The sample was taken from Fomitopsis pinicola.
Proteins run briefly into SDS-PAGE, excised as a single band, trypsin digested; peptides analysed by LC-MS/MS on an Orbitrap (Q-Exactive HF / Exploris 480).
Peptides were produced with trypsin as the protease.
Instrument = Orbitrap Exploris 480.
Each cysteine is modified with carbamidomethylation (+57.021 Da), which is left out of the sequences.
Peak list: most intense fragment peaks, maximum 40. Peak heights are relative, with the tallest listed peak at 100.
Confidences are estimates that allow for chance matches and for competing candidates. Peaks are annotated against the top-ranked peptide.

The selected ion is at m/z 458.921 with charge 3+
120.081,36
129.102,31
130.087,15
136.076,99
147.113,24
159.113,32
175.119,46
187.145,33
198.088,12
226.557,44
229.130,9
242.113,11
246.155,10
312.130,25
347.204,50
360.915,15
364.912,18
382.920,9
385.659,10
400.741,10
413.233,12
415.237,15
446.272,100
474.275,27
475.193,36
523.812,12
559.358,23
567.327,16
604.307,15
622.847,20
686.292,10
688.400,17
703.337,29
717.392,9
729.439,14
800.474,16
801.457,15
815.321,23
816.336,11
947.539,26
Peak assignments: 120.08 is immonium F | 129.10 is y1-H2O | 130.09 is y1-NH3 | 147.11 is y1 | 242.11 is b2 | 400.74 is y7^2+ | 474.28 is y8^2+ | 523.81 is y9^2+ | 567.33 is y10^2+ | 622.85 is y11-NH3^2+ | 729.44 is y6 | 800.47 is y7 | 947.54 is y8
Matches: {"(+42.01)-AQSVFASRPNKK": "99%"}
Mods: acetylation on the N-terminus
Formula: C60H99N19O18
Explained intensity: 26%
Cleavages seen: 6 of 11
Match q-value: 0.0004
Protein: Phosphomannomutase (FOMPIDRAFT_1060049, S8E8F7)
Residues: 2-13
Precursor neutral mass: 1373.741 Da
Residues the ladder does not order: A1-Q2, S7-K11
Further peaks fit a co-eluting peptide: SSHYPNEIVTAR/3 at m/z 458.57, with 175.12 is y1 | 246.16 is y2 | 312.13 is b3 | 347.20 is y3 | 446.27 is y4 | 475.19 is b4 | 559.36 is y5 | 686.29 is b6 | 688.40 is y6